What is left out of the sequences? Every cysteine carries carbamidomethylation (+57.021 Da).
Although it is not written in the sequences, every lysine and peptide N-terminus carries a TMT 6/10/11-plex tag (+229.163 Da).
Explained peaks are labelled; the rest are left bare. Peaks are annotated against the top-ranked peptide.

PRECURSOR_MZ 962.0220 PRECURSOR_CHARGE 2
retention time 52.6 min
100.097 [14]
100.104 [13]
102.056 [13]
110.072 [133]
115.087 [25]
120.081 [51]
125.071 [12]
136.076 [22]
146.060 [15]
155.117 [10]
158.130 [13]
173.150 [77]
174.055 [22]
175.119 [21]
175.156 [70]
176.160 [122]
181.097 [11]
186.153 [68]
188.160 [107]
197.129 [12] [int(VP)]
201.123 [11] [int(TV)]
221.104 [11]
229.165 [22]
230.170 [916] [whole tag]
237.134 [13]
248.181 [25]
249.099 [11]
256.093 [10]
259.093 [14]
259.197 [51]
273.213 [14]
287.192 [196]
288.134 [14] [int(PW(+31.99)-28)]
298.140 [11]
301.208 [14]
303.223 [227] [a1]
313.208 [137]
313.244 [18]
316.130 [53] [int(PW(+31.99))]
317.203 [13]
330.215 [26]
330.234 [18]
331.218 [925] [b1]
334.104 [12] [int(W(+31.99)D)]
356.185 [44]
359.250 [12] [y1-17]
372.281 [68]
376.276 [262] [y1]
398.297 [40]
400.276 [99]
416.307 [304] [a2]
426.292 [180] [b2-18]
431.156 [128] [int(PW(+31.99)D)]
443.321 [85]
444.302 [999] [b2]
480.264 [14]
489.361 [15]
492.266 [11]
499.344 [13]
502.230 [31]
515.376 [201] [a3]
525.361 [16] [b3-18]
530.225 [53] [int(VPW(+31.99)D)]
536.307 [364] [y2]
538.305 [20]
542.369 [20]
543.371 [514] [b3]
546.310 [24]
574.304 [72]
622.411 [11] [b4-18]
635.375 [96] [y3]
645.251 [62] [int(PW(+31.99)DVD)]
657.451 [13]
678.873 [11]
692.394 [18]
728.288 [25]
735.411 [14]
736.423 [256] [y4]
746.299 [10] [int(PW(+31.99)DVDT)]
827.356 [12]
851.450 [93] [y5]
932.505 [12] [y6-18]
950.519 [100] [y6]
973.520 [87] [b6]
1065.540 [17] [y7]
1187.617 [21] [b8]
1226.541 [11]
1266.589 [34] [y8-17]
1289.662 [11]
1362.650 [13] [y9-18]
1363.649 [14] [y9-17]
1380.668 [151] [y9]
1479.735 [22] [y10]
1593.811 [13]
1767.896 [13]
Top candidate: TIVPW(+31.99)DVDTVCK
Confidence: 0.90
Other candidates: none
Modified residues: dioxidation on W5 | Calculated monoisotopic mass: 1922.0225 Da | Error: +3.6 ppm | Protein match: 2-oxoisovalerate dehydrogenase subunit beta, mitochondrial (Bckdhb, Q6P3A8) | Residues: 304-315 | Neutral mass: 1922.029 Da | Residues whose order the peaks leave open: P4-W5

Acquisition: The sample is from Mus musculus. Conditions of this sample: strain: C57BL/6 background; material: tibialis anterior muscle; health: mixed: healthy and Duchenne muscular dystrophy models; time: 16 weeks of age; multiplexed genotypes: wild type, mdx, mdx52 (3 mice each); fraction: IEF fraction 32. Proteolysis: trypsin. Setup: Q Exactive, HCD.